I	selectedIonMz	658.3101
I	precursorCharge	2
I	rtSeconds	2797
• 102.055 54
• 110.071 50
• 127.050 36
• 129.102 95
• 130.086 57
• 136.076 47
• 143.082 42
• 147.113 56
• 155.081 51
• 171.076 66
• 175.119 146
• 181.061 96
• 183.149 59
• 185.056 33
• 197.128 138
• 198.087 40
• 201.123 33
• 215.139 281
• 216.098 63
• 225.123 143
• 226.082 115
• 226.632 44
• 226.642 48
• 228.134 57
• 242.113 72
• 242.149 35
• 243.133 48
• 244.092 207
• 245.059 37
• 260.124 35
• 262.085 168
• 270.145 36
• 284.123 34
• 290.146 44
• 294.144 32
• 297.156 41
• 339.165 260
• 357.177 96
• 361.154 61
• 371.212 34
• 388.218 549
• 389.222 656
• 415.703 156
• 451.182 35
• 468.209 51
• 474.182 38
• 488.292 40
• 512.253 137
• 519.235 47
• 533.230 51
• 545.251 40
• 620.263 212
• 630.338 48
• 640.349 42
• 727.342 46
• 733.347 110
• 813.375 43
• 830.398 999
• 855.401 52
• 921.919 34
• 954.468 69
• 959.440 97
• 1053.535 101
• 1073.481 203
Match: ELNEPLSNEDR
Certainty: 0.99
Chemical formula: C53H86N16O23
Calculated mass: 1314.6052 Da
Error: +0.4 ppm
Intensity explained: 50%
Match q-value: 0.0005
Source protein: 14-3-3 protein eta (YWHAH, Q04917)
Species: Homo sapiens
Termini: one end was not made by the enzyme
Interpreted peaks: 175.119 is y1 | 290.146 is y2 | 533.230 is y4 | 620.263 is y5 | 733.347 is y6 | 830.398 is y7 | 415.703 is y7^2 | 959.440 is y8 | 1073.481 is y9 | 243.133 is b2 | 357.177 is b3 | 813.375 is y7-17 | 225.123 is b2-18 | 339.165 is b3-18 | 468.209 is b4-18 | 102.055 is a1 | 215.139 is a2 | 201.123 is internal LS | 216.098 is internal NE-28 | 226.082 is internal NE-18 | 228.134 is internal LN | 244.092 is internal NE

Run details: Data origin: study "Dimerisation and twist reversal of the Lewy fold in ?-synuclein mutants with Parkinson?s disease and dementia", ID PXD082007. organism=Homo sapiens. Sample details: material: brain; extract: sarkosyl-insoluble fraction; clinical group: Parkinson's disease; method: label-free LC-MS/MS, Q Exactive Plus. The proteins had been digested by trypsin. Which fragmentation method? HCD.